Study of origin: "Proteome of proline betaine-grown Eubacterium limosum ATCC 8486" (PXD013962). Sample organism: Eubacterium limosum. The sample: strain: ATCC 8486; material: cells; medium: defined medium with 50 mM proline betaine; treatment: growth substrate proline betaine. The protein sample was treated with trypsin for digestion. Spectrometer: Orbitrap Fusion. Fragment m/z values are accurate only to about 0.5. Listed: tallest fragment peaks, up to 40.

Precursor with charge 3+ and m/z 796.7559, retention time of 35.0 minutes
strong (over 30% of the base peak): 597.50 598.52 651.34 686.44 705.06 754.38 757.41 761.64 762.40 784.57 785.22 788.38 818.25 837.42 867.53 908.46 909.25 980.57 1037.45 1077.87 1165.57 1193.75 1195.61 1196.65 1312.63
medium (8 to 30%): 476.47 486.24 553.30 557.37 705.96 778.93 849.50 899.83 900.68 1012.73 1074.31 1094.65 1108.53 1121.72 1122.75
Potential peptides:
1. LEPVESVIINVPDEYSGTVISK	0.60
Labelled peaks: y11+ = 1195.61; y11++ = 598.52; y13++ = 705.06; y14++ = 761.64; y15++ = 818.25; b7+ = 754.38; b9+ = 980.57; b10+ = 1094.65; b11+ = 1193.75; b11++ = 597.50; b21++ = 1121.72; b19-H2O++ = 1012.73; b8-H2O+ or b15++ = 849.50; b8+ or y16++ = 867.53; y11+ 13C = 1196.65